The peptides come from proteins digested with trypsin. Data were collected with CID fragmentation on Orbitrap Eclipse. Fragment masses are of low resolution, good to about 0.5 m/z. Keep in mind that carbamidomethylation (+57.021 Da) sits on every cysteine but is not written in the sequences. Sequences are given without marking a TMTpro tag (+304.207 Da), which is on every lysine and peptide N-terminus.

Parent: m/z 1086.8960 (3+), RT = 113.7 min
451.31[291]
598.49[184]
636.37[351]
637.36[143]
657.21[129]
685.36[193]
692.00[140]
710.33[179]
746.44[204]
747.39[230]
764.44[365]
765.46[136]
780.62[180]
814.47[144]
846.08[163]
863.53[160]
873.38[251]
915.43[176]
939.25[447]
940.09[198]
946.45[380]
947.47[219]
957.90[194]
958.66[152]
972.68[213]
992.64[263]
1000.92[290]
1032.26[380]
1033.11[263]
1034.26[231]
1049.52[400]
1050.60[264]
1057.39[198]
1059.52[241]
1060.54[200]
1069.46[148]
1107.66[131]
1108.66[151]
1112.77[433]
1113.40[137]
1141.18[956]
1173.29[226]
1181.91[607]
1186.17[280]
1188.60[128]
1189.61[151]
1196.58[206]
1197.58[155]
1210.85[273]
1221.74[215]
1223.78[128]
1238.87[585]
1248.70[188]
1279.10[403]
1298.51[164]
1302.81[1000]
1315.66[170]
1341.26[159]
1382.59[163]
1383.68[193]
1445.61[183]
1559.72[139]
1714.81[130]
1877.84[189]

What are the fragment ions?
y1+ +K (451.31); y3+ +GQ (636.37); y4+ +Q (764.44); y5+ +V (863.53); y6+ +E (992.64); y7+ +G (1049.52); y8+ +F (1196.58); y9+ +W (1382.59); y9++ (692.00); b4+ (746.44); b6+ +TV (946.45); b7+ +L (1059.52); b8+ +E (1188.60); b11+ +QQD (1559.72); b11++ (780.62); b12++ +M (846.08); b13++ +W (939.25); b14++ +W (1032.26); y4-NH3+ (747.39); b17-H2O++ (1189.61); y3+ isotope (637.36); y4+ isotope (765.46); b6+ isotope (947.47); y7+ isotope (1050.60); b7+ isotope (1060.54); y8+ isotope (1197.58)

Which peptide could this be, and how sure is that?
NDVITVLEQQDMWWFGEVQGQK, 99%

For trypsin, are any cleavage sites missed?
None were missed.

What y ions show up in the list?
y1, y3, y4, y5, y6, y7, y8 and y9.